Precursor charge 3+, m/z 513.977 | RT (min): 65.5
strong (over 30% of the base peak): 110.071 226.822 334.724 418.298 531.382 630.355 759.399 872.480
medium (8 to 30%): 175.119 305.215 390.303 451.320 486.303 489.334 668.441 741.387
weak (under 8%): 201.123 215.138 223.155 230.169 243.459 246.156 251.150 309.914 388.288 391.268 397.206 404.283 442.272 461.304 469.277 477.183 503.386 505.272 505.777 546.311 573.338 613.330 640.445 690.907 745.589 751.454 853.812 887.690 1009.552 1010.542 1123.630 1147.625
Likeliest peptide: (tmtpro)-IIHLEGSPLTR (tentative, 50%); or (tmtpro)-LIHLEGSPLTR (tentative, 50%)
Measured neutral mass: 1538.909 Da
Fragment ions under the best match: 110.07 -> imm(H) | 175.12 -> y(1) | 215.14 -> LT internal | 223.16 -> IH-CO internal | 251.15 -> IH internal | 305.22 -> whole tag | 334.72 -> b(3)++ | 390.30 -> a(1) | 391.27 -> b(4)++ | 418.30 -> b(1) | 469.28 -> y(4)-NH3 | 486.30 -> y(4) | 503.39 -> a(2) | 505.27 -> y(9)++ | 505.78 -> y(9)++ iso1 | 531.38 -> b(2) | 573.34 -> y(5) | 613.33 -> y(6)-NH3 | 630.36 -> y(6) | 640.45 -> a(3) | 668.44 -> b(3) | 741.39 -> y(7)-H2O | 759.40 -> y(7) | 872.48 -> y(8)

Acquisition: Proteolysis: trypsin. Measurements were performed with Orbitrap Fusion Lumos as the instrument.